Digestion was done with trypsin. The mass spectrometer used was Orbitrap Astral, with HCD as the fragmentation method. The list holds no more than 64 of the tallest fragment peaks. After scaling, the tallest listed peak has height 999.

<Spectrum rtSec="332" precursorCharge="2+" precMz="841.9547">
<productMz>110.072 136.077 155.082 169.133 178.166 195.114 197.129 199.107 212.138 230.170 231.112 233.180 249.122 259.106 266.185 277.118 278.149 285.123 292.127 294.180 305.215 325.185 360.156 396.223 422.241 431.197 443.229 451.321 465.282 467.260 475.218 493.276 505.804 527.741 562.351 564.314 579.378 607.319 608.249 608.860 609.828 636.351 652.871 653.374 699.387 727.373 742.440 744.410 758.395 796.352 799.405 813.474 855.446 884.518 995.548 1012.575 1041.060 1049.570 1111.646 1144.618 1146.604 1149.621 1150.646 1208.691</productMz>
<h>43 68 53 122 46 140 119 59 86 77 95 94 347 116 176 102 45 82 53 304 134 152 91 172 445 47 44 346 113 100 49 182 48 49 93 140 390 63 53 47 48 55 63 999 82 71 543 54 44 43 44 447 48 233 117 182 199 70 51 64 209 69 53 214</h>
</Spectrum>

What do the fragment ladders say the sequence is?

The precursor ion (m/z 841.9547, charge 2+) has a neutral mass of 1681.895 Da.

Series: y; read from: C-terminus; start: water plus a proton (19.018):
y1 451.321: +432.303 = K(+304.21)
y2 579.378: +128.057 = Q
y3 742.440: +163.062 = Y
y4 813.474: +71.034 = A
y5 884.518: +71.044 = A
y6 1012.575: +128.057 = Q
y7 1111.646: +99.071 = V
y8 1208.691: +97.045 = P
Difference between MH+ and the last y ion: 474.21 = residues not identified by this step

For the b series, read from the N-terminus and start from a proton (1.007):
b2 277.118: +276.111 = a mass that would fit E + F
b4 475.218: +198.100 = a mass that would fit P + T
b? 799.405: +324.187 = residues not identified by this step

These singly charged ions give only part of the sequence: {276.111}{198.100}PVQAAYQK[TMTpro].

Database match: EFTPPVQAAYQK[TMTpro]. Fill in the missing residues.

Gap 276.111 -> EF (276.111)
Gap 198.100 -> TP (198.100)
The peptide's calculated mass is 1681.900 Da.

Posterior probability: 0.99
Ion assignments:
136.08 Imm-Y
169.13 int PV-CO
195.11 int PP
197.13 int PV
199.11 int TP
249.12 a2
259.11 b2-H2O
277.12 b2
292.13 int YQ
294.18 int PPV
305.22 intact tag
325.19 int PVQ
360.16 b3-H2O
396.22 int PVQA
422.24 int PPVQ
443.23 int FTPP
451.32 y1
467.26 int PVQAA
475.22 b4
493.28 int PPVQA
562.35 y2-NH3
564.31 int PPVQAA
579.38 y2
653.37 y9++
742.44 y3
799.41 b7
813.47 y4
884.52 y5
995.55 y6-NH3
1012.58 y6
1111.65 y7
1208.69 y8